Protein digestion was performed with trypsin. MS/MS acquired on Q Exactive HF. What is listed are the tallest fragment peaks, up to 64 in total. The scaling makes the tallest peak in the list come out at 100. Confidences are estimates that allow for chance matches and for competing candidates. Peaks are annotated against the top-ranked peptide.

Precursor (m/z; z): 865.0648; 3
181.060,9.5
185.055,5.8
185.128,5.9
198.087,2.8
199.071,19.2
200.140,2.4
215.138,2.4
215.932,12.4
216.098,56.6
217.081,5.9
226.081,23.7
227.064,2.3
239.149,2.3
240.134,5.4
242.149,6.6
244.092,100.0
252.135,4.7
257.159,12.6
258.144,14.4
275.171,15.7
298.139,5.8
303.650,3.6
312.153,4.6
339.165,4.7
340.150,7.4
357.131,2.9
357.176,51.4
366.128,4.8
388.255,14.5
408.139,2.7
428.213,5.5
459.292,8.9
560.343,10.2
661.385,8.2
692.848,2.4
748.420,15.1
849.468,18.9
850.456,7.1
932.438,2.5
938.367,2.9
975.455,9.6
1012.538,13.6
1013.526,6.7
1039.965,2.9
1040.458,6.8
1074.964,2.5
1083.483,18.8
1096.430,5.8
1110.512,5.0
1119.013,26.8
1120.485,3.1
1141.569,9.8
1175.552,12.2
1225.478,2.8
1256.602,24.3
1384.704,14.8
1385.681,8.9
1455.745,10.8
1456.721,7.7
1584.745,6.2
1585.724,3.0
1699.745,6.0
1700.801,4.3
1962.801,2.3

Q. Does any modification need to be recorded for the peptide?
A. No modifications to list.

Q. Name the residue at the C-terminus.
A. Lysine [K].

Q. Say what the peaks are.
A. 185.13 [int IA]; 199.07 [int SE-H2O]; 200.14 [int AK]; 216.10 [a2]; 217.08 [int SE]; 226.08 [b2-H2O]; 227.06 [b2-NH3]; 242.15 [int LQ]; 244.09 [b2]; 257.16 [y2-H2O]; 258.14 [y2-NH3]; 275.17 [y2]; 339.17 [b3-H2O]; 340.15 [b3-NH3]; 357.18 [b3]; 366.13 [int SYD]; 388.26 [y3]; 408.14 [int YDE]; 428.21 [b4]; 459.29 [y4]; 560.34 [y5]; 661.39 [y6]; 692.85 [y12^2+]; 748.42 [y7]; 849.47 [y8]; 975.46 [y17^2+]; 1012.54 [y9]; 1039.97 [y18^2+]; 1040.46 [y18^2+ isotope]; 1074.96 [y19-NH3^2+]; 1083.48 [y19^2+]; 1110.51 [y20-NH3^2+]; 1119.01 [y20^2+]; 1141.57 [y10]; 1175.55 [y21^2+]; 1256.60 [y11]; 1384.70 [y12]; 1455.75 [y13]; 1584.75 [y14]

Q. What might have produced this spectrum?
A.
1. NEIASESYDEAKDEYTSTTALQK: confident

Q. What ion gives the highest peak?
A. The peak at m/z 244.092 is assigned to b2, which represents the first 2 residues (NE), charge 1+.

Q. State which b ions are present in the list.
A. b2, b3 and b4.

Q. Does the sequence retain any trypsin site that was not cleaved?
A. 1 in total, after K12.

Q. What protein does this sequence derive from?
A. Large ribosomal subunit protein bL17 (rplQ, Q8DS37), residues 68 to 90.